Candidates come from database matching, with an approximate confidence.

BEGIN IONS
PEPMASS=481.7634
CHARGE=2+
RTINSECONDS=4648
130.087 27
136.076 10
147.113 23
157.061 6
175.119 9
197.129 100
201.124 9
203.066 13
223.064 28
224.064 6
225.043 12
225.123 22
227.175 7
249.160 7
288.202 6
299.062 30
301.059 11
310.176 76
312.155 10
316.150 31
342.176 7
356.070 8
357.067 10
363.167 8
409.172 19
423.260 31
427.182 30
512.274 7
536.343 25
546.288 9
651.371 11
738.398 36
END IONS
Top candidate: [Gln->pyro-Glu]-QISDILYK (99%)
Chemical formula: C45H71N9O14
Calculated monoisotopic mass: 961.5120 Da
Error: +0.2 ppm
Share of listed intensity explained: 75%
Bonds covered: 6 of 7
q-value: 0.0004
Observed mass: 961.512 Da
What each peak is: y_1-NH3 at 130.087 | imm(Y) at 136.076 | y_1 at 147.113 | a_2 at 197.129 | internal IS at 201.124 | internal SD at 203.066 | b_2 at 225.123 | internal IL at 227.175 | y_2 at 310.176 | b_3 at 312.155 | internal ISD at 316.150 | b_4-H2O at 409.172 | y_3 at 423.260 | b_4 at 427.182 | y_4 at 536.343 | y_5 at 651.371 | y_6 at 738.398

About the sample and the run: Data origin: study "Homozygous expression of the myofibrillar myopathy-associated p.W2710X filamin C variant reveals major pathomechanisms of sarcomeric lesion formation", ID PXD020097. The origin of the sample is Mus musculus. Sample conditions: material: soleus muscle fiber sarcoplasm, laser-microdissected; extract: tryptic digest. Protease for the digest: trypsin. Spectrometer: Q Exactive.